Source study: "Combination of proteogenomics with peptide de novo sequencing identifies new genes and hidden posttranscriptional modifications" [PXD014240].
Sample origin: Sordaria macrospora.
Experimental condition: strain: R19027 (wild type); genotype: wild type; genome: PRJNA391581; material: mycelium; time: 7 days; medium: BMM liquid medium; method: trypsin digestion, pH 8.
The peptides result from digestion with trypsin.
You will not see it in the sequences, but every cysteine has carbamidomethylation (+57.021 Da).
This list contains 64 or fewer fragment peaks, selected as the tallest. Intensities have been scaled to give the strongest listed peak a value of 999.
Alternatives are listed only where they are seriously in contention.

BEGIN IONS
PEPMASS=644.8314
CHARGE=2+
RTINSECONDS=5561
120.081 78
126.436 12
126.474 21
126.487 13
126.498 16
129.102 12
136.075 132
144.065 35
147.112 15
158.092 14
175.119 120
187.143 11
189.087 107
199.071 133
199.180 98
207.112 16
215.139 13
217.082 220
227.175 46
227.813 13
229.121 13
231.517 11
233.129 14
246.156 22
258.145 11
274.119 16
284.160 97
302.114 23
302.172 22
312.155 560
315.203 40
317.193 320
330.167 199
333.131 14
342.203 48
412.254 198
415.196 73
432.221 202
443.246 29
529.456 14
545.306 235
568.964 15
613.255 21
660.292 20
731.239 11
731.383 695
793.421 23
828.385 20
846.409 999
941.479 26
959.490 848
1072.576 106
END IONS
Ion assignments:
y1	175.119
y2	246.156
y3	317.193
y4	432.221
y5	545.306
y6	731.383
y7	846.409
y8	959.490
y9	1072.576
b2	217.082
b3	330.167
b4	443.246
y1-NH3	158.092
y4-NH3	415.196
y8-H2O	941.479
b2-H2O	199.071
b3-H2O	312.155
a2	189.087
a3	302.172
TI-CO internal	187.143
IL-CO internal	199.180
TI internal	215.139
IL internal	227.175
DW-CO internal	274.119
DW internal	302.114
ILD internal	342.203
Potential peptides:
* DTILDWIDAAR [high, 99%]
Mods: none
Precursor error: +1.8 ppm
Backbone bonds with an ion: 9 of 10
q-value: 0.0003
Protein: FAD-binding PCMH-type domain-containing protein (SMACR_06795, A0A8S8ZPL7)
Position in protein: 75-85
Species: Sordaria macrospora
Termini: one end was not made by the enzyme